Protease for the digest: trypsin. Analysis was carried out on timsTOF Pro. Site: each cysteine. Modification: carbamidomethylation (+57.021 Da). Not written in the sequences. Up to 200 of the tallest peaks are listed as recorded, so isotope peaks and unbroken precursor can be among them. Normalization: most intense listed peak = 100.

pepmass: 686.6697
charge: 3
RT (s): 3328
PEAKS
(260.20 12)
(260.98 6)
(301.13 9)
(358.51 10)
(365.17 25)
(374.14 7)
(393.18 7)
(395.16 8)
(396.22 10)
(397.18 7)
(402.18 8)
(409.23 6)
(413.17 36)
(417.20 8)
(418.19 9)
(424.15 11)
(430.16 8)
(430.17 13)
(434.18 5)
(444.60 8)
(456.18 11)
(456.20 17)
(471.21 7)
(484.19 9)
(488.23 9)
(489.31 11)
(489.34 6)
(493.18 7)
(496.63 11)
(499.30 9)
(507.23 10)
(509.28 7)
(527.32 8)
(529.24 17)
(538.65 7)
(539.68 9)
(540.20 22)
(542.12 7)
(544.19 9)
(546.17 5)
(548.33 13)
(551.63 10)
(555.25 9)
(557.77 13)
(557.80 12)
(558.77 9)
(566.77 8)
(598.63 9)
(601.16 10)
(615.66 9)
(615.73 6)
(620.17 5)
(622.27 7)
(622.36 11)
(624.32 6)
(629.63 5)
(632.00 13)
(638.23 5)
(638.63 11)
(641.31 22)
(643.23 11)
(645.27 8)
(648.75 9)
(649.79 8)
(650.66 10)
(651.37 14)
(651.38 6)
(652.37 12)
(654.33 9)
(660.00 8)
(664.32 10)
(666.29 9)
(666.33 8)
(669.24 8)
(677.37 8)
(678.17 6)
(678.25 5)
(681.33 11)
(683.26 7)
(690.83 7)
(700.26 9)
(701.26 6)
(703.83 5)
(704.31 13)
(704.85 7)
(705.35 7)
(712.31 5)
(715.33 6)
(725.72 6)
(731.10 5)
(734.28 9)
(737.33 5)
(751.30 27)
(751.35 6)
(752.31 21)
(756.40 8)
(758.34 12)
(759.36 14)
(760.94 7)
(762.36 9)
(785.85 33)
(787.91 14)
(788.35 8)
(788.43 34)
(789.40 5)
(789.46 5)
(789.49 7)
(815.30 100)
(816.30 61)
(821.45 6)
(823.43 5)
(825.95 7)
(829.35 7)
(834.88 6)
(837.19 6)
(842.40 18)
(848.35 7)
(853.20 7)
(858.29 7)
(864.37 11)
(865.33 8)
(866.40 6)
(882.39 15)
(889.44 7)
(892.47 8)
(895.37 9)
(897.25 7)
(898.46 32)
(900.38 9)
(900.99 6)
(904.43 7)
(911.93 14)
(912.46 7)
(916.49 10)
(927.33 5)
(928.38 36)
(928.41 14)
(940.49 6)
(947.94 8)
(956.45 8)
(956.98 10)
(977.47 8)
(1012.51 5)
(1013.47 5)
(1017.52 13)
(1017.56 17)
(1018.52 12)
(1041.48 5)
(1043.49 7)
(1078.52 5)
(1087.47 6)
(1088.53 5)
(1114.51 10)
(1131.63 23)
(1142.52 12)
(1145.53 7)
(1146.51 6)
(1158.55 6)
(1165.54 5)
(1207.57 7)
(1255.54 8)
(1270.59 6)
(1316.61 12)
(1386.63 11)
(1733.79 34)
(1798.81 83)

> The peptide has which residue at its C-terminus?
Lysine, symbol K.

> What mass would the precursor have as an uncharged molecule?
That works out to 2056.987 Da: (m/z − 1.00728) × 3.

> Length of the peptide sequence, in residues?
17 residues in total.

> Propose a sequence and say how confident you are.
M(+15.99)QHASEDLLTQHYLDLK
Match probability: 99%

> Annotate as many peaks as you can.
y5	651.37
y6	788.43
y7	916.49
y10(2+)	622.36
y13(2+)	787.91
y14(2+)	823.43
b4	484.19
b7	815.30
b8	928.38
b9	1041.48
b10	1142.52
b11	1270.59
b12(2+)	704.31
b13(2+)	785.85
b14(2+)	842.40
b15	1798.81
b16(2+)	956.45
y7-18	898.46
b5-64	507.23
b7-64	751.30
b8-17(2+)	456.18
b9-64	977.47
b10-64	1078.52
b16-17(2+)	947.94
a8	900.38
a9	1013.47
a10	1114.51
internal HYLD	529.24
y5 M+1	652.37
b7-64 M+1	752.31
b7 M+1	816.30

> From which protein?
Nucleoside diphosphate kinase (LOC118494278, A0A8C9XU58, Sander lucioperca), residues 41 to 57.

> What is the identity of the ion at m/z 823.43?
The peak at m/z 823.43 belongs to y14(2+), i.e. the last 14 residues (ASEDLLTQHYLDLK), charge 2+.